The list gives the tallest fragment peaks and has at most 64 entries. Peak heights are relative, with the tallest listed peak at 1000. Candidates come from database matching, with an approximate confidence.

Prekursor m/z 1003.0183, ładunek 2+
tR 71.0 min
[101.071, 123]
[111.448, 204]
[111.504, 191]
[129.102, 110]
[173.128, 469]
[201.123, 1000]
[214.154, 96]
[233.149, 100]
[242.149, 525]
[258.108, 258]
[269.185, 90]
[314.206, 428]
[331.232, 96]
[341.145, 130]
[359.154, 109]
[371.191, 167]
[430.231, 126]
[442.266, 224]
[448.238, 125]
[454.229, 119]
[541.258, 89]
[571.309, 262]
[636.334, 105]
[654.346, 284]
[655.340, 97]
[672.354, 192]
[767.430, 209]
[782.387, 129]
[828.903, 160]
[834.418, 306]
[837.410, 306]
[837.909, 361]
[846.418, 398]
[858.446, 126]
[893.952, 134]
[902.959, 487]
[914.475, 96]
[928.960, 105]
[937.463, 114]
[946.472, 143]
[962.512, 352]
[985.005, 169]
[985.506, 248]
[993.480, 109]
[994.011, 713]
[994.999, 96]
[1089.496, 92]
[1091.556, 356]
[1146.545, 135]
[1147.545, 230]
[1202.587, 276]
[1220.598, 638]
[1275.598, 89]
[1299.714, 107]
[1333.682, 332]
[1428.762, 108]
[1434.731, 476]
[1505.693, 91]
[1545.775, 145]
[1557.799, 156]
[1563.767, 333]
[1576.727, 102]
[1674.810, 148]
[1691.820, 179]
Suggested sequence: SLIQETIEEKKEEGTGTL
ID confidence: 99%
Modified residues: none
Formula: C85H145N21O34
Error: -2.1 ppm
Intensity explained: 79%
Bonds covered: 14 of 17
From protein: Talin-2 (TLN2, Q9Y4G6)
Protein positions: 130-147
Taxon: Homo sapiens
Matched peaks: 101.071 imm Q, 173.128 a2, 201.123 b2, 214.154 IQ-CO internal, 233.149 y2, 242.149 IQ internal, 258.108 QE internal, 314.206 b3, 341.145 QET-H2O internal, 359.154 QET internal, 371.191 IQE internal, 430.231 y5-H2O, 442.266 b4, 448.238 y5, 571.309 b5, 654.346 b6-H2O, 672.354 b6, 767.430 b7-H2O, 782.387 y14^2+, 834.418 y8, 837.410 y15-H2O^2+, 837.909 y15-NH3^2+, 846.418 y15^2+, 893.952 y16-H2O^2+, 902.959 y16^2+, 914.475 b8, 928.960 b17-NH3^2+, 937.463 b17^2+, 962.512 y9, 994.011 precursor-H2O^2+, 1091.556 y10, 1202.587 y11-H2O, 1220.598 y11, 1299.714 b11, 1333.682 y12, 1428.762 b12, 1434.731 y13, 1557.799 b13, 1563.767 y14, 1674.810 y15-NH3, 1691.820 y15

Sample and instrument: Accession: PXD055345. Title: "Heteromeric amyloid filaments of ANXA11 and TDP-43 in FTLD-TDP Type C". Sample from Homo sapiens. Experimental condition: material: prefrontal cortex, sarkosyl-insoluble filament extract; clinical group: FTLD-TDP type C; extract: sarkosyl-insoluble, chymotrypsin digest; fraction: 1. The enzyme used for digestion was chymotrypsin. Peptides were fragmented with HCD and the spectra were recorded on Q Exactive Plus.